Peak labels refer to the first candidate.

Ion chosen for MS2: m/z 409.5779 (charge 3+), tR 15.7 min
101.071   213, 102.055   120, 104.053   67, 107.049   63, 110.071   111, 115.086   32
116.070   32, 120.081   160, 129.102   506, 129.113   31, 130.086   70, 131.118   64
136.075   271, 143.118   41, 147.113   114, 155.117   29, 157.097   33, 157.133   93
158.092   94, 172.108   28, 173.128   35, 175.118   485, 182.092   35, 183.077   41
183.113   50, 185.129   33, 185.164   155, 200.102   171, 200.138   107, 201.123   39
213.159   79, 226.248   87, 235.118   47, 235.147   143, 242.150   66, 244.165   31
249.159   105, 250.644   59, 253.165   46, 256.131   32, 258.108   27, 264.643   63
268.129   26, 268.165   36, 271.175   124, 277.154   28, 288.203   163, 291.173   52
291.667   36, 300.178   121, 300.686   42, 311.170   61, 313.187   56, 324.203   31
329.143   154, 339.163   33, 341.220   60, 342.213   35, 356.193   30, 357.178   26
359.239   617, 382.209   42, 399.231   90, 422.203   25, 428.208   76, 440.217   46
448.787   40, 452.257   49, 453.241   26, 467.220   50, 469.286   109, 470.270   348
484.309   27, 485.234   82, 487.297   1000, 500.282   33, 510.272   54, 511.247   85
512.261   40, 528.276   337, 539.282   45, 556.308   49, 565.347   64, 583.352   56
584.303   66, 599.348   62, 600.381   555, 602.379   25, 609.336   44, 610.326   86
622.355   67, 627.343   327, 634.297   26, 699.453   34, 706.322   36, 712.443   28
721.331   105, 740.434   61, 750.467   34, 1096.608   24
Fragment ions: 175.118 is y1 | 288.203 is y2 | 359.239 is y3 | 487.297 is y4 | 600.381 is y5 | 699.453 is y6 | 200.138 is b2 | 271.175 is b3 | 399.231 is b4 | 528.276 is b5 | 264.643 is b5++ | 627.343 is b6 | 740.434 is b7 | 470.270 is b9++ | 158.092 is y1-NH3 | 342.213 is y3-NH3 | 469.286 is y4-H2O | 583.352 is y5-NH3 | 183.113 is b2-NH3 | 253.165 is b3-H2O | 382.209 is b4-NH3 | 510.272 is b5-H2O | 511.247 is b5-NH3 | 256.131 is b5-NH3++ | 609.336 is b6-H2O | 500.282 is a5 | 599.348 is a6 | 157.133 is int AI-CO | 172.108 is int AQ-CO | 185.129 is int AI | 185.164 is int VL-CO | 200.102 is int AQ | 213.159 is int VL | 242.150 is int LQ | 258.108 is int QE | 313.187 is int LQA | 329.143 is int AQE | 339.163 is int QEV-H2O | 341.220 is int VLQ | 357.178 is int QEV | 101.071 is immonium Q | 102.055 is immonium E | 129.113 is immonium R
First choice: AKAQEVLQAIR - very high
Modifications: none
Elemental formula: C53H95N17O16
Calculated monoisotopic mass: 1225.7143 Da
Explained intensity: 63%
Cleavages seen: 9 of 10
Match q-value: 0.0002
Measured neutral mass: 1225.712 Da
Order not shown by the fragments: A1-K2

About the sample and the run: The protease used was trypsin. Instrument | Orbitrap Exploris 480.